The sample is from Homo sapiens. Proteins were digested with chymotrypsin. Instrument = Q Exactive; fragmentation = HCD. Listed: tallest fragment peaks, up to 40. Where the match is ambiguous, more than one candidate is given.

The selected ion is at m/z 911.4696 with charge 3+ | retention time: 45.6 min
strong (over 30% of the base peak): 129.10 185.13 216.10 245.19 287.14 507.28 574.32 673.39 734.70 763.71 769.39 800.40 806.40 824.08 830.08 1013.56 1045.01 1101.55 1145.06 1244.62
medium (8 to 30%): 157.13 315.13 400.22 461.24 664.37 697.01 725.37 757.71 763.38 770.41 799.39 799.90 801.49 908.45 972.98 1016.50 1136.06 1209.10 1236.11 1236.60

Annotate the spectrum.
157.13 [internal AL-CO]; 185.13 [internal AL]; 216.10 [internal SQ]; 245.19 [y2]; 287.14 [internal SQA]; 315.13 [b4-H2O]; 400.22 [internal ISQA]; 461.24 [b5]; 507.28 [b10^2+]; 574.32 [b6]; 664.37 [b13^2+]; 673.39 [b7]; 770.41 [b15^2+]; 801.49 [b8]; 908.45 [b17^2+]; 972.98 [b18^2+]; 1013.56 [b10]; 1016.50 [b19^2+]; 1045.01 [b20^2+]; 1101.55 [b21^2+]; 1136.06 [b22-H2O^2+]; 1145.06 [b22^2+]; 1209.10 [b23^2+]; 1236.11 [b24-NH3^2+]; 1244.62 [b24^2+]

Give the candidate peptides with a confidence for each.
SSSAKIVKPN[Deamidated]GEKPDEFESGISQALL
Certainty: 0.98

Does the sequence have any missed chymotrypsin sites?
Missed cleavage count: 2; located after F17 and L25.

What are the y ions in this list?
y2.